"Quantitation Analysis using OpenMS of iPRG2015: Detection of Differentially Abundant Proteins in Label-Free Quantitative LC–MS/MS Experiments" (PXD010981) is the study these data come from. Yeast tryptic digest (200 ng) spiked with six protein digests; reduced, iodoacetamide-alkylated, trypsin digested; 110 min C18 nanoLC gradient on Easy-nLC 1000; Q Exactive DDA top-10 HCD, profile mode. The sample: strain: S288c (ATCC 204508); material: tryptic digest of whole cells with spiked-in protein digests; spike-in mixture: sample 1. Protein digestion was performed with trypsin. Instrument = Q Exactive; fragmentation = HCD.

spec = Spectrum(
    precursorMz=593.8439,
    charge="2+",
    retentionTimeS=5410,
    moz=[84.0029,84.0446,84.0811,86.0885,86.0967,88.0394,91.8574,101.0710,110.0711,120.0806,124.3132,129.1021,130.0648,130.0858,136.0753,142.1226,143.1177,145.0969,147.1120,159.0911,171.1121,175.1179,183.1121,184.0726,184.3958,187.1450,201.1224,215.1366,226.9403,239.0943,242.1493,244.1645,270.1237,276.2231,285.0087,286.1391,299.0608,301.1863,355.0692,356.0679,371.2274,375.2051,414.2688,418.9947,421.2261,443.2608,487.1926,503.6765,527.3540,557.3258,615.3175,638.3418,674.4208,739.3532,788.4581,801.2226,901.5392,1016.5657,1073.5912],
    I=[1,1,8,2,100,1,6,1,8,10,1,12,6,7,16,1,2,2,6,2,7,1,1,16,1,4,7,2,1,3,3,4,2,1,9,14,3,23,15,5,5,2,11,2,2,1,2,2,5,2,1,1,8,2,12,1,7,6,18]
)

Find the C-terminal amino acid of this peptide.
Lysine (K)

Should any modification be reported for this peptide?
No reportable modification.

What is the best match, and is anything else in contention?
1. IGDLNFLIGPK: firm

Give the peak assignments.
86.0967 = immonium L/I | 301.1863 = y3+ | 1073.5912 = y10+ | 286.1391 = b3+ | 788.4581 = y7+ | 129.1021 = y1-H2O+ | 414.2688 = y4+ | 120.0806 = immonium F | 674.4208 = y6+ | 84.0811 = immonium K-NH3 | 901.5392 = y8+ | 130.0858 = y1-NH3+ | 171.1121 = b2+ | 1016.5657 = y9+ | 147.1120 = y1+ | 527.3540 = y5+ | 244.1645 = y2+ | 143.1177 = a2+ | 88.0394 = immonium D